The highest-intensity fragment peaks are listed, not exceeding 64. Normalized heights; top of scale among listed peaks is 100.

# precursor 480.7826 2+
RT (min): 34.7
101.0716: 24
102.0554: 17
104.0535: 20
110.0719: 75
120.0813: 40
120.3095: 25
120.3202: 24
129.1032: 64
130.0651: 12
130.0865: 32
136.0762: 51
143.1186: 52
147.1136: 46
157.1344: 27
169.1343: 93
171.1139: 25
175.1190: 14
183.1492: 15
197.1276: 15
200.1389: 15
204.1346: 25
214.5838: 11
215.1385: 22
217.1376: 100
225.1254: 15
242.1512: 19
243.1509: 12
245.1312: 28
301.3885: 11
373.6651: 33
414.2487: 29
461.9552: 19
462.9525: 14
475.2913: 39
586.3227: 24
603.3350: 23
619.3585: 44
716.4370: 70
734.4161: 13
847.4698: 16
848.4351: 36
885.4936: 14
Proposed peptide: LMLQTGIGK - 0.99
Formula: C42H77N11O12S
Monoisotopic mass: 959.5474 Da
Precursor mass error: +3.4 ppm
Intensity explained: 39%
Protein: Mitochondrial nicotinamide adenine dinucleotide transporter 2 (YEA6, P39953)
Position in protein: 166-174
Organism: Saccharomyces cerevisiae
Measured neutral mass: 959.551 Da
Order not fixed by the main ion series: T5-I7
Ion assignments:
101.0716: imm. Q
104.0535: imm. M
129.1032: y1-H2O
130.0865: y1-NH3
147.1136: y1
204.1346: y2
217.1376: a2
245.1312: b2
475.2913: y5
586.3227: y6-NH3
603.3350: y6
716.4370: y7
847.4698: y8

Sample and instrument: Sample organism: Saccharomyces cerevisiae. Protein digestion was performed with trypsin. Ion dissociation was performed by HCD.